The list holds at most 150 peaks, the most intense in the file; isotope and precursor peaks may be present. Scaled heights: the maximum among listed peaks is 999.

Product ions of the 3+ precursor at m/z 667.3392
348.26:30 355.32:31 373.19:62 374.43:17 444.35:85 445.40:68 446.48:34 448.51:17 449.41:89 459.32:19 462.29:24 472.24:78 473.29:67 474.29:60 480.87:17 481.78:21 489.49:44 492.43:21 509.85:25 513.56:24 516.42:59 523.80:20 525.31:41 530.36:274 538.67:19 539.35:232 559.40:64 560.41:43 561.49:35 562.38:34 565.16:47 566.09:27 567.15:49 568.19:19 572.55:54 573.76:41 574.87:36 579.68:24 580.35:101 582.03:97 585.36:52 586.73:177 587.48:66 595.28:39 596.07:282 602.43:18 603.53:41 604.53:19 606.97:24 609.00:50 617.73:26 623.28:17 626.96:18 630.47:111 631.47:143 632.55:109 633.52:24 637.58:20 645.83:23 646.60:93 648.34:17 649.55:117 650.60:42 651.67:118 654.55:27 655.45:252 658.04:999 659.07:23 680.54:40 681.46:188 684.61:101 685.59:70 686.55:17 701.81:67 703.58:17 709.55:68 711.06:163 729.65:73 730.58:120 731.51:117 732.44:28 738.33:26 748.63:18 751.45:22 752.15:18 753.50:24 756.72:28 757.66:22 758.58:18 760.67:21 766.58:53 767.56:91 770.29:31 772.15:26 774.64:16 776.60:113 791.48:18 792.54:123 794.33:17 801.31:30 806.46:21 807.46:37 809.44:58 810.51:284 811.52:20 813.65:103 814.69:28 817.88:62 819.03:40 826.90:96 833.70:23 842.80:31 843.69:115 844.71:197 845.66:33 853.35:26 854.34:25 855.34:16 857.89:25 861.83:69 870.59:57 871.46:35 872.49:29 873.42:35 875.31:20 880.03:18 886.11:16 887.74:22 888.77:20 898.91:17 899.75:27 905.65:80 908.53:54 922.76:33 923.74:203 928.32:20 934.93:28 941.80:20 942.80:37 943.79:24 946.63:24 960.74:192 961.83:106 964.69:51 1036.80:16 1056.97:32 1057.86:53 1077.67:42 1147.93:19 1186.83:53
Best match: DR(+10)AVAGEGPTLIETMTYR(+10)
ID confidence: 99%
Modified residues: a heavy SILAC label on R2 and a heavy SILAC label on R18; Calculated monoisotopic mass: 1998.9948 Da; Matched intensity: 26%; Cleavages seen: 7 of 17; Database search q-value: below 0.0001; Order taken from the database: D1-E7, G8-L11, Y17-R18
Peak assignments: y2 = 348.26; y3 = 449.41; b11-H2O(2+) = 530.36; b11(2+) = 539.35; y4 = 580.35; b12(2+) = 596.07; y11(2+) = 646.60; b13-H2O(2+) = 651.67; y5 = 681.46; b7 = 709.55; y12(2+) or b14(2+) = 711.06; y13-H2O(2+) = 730.58; b15-H2O(2+) = 767.56; b15(2+) = 776.60; y6-H2O = 792.54; y6 = 810.51; y6 13C = 811.52; b16(2+) = 826.90; b11 = 1077.67

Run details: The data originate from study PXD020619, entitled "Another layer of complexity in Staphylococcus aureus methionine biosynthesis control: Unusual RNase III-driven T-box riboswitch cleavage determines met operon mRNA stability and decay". Organism of origin: Staphylococcus aureus subsp. aureus str. Newman. Protein digestion was performed with trypsin. Precursors were fragmented using CID. The fragment scans are low resolution (about ±0.5 m/z).